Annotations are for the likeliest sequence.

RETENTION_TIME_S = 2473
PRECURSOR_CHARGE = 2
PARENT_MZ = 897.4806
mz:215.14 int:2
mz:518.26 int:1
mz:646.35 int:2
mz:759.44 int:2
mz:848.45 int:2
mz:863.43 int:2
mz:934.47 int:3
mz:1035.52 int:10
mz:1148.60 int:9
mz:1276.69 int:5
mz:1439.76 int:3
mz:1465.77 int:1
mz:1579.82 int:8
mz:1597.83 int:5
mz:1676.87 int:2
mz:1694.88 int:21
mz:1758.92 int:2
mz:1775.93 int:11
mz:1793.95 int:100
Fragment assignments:
y2	215.14
y8	863.43
y9	934.47
y10	1035.52
y11	1148.60
y12	1276.69
y13	1439.76
y15	1597.83
y16	1694.88
b5	518.26
b6	646.35
b7	759.44
b14	1465.77
b15	1579.82
b16	1676.87
precursor	1793.95
Potential peptides:
#1 VPGTYKITASARGYNPV (0.99)
Modified residues: none
Chemical formula: C81H128N22O24
Calculated mass: 1792.9472 Da
Mass error: -0.3 ppm
Explained intensity: 92%
Bond coverage: 11 of 16
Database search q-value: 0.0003
Taxon: Bos taurus
Precursor neutral mass: 1792.947 Da

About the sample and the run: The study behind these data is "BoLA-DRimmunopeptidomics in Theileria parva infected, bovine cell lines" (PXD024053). The sample was prepared from Bos taurus. The peptides under study were measured in the absence of a protease digestion step.